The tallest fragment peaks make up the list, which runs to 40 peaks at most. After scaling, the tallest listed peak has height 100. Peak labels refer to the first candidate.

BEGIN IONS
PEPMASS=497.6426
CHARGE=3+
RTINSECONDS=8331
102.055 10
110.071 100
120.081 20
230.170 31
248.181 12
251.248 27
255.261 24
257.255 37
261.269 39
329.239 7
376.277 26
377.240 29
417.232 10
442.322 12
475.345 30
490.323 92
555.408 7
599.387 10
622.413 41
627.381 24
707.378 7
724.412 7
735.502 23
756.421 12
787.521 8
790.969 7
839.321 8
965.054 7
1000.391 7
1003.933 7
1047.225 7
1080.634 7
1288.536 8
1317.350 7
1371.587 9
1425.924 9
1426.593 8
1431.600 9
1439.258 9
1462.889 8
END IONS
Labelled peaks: [(102.055, "E immonium"), (110.071, "H immonium"), (120.081, "F immonium"), (230.170, "cleaved tag"), (376.277, "y1"), (377.240, "b1"), (475.345, "y2"), (490.323, "b2"), (599.387, "a3"), (622.413, "y3"), (627.381, "b3"), (735.502, "y4"), (756.421, "b4")]
Ranked matches:
* (tmt)-FLHEIFVK(tmt): 99%
PTMs: a TMT 6/10/11-plex tag on the N-terminus and a TMT 6/10/11-plex tag on K8
Molecular formula: C68[13C]8H117N13[15N]2O15
Calculated monoisotopic mass: 1489.9063 Da
Precursor error: -0.2 ppm
Explained intensity: 59%
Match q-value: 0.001
Neutral mass: 1489.906 Da
Order not shown by the fragments: none

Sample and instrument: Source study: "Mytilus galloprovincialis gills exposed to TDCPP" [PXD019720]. Sample origin: Mytilus galloprovincialis. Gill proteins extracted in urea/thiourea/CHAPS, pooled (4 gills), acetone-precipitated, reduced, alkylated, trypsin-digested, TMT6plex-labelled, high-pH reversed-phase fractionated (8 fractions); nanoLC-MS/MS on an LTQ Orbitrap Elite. The sample: run type: fraction series; material: gills; mixed conditions: control, solvent control (acetone) and TDCPP 10 µg/L at 7 and 28 days; extract: high pH reversed-phase peptide fraction; fraction: fraction 8. Cleavage enzyme: trypsin. The measurements were made on LTQ Orbitrap Elite.